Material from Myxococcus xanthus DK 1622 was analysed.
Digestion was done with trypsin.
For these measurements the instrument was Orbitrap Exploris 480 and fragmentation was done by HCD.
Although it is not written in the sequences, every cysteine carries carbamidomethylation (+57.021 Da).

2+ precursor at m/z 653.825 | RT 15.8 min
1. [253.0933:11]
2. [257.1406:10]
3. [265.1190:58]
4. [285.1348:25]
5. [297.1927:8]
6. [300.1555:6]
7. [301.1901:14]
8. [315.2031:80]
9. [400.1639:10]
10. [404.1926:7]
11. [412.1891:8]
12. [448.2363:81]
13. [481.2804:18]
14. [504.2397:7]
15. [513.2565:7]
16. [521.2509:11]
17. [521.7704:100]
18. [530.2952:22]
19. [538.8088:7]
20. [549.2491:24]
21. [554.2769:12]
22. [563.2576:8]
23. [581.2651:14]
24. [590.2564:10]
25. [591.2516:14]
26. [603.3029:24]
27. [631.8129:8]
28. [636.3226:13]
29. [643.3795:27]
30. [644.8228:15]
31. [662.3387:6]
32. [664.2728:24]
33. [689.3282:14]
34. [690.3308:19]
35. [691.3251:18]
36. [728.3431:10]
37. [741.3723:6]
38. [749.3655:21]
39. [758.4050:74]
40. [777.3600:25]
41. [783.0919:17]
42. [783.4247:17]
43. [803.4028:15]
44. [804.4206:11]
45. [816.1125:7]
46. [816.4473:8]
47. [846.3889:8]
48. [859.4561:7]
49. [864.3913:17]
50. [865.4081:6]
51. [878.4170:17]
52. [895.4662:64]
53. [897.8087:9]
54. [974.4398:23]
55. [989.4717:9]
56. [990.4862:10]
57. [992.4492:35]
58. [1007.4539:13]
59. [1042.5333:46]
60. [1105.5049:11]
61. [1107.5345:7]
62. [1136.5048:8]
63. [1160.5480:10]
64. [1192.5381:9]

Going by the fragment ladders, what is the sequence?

Precursor (2+) at m/z 653.825: neutral mass 1305.635 Da.

For the y series, read from the C-terminus and start from water plus a proton (19.018):
y 315.2031: +296.1853 = a gap that this step does not resolve
y 530.2952: +215.0921 = a gap, perhaps N + T, or Q + S
y 643.3795: +113.0843 = L/I
y 758.4050: +115.0255 = D
y 895.4662: +137.0612 = H
y 1042.5333: +147.0671 = F
From the final y ion to the whole peptide (MH+): 264.11 = a gap, perhaps T + Y

b series, N-terminal residue first, counted from a proton (1.007):
b2 265.1190: +264.1117 = a gap, perhaps T + Y
b3 412.1891: +147.0701 = F
b4 549.2491: +137.0600 = H
b5 664.2728: +115.0237 = D
b6 777.3600: +113.0872 = L/I
b7 864.3913: +87.0313 = S
b8 992.4492: +128.0579 = Q
b10 1160.5480: +168.0988 = a gap, perhaps A + P
Remaining mass between the last b ion and MH+ - H2O: 128.08 = K

From these steps alone: {264.1117}FHDLSQ{168.0988}K. I and L are not distinguished.

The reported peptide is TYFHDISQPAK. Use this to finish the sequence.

264.1117 Da is TY, whose residues add up to 264.111.
168.0988 Da is PA, whose residues add up to 168.090.
Peptide mass: 1305.635 Da (calculated).

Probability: 0.99
Peak annotations: int. HD 253.09 | y5-NH3++ 257.14 | b2+ 265.12 | int. FH 285.13 | y3-H2O+ 297.19 | y3+ 315.20 | int. FHD 400.16 | b3+ 412.19 | y8++ 448.24 | y9-NH3++ 513.26 | a4+ 521.25 | y9++ 521.77 | y5+ 530.30 | b4+ 549.25 | y10++ 603.30 | y6+ 643.38 | prec-H2O++ 644.82 | b5+ 664.27 | a6+ 749.37 | y7+ 758.41 | b6+ 777.36 | b7+ 864.39 | y8+ 895.47 | b8-H2O+ 974.44 | b8+ 992.45 | y9+ 1042.53 | b10+ 1160.55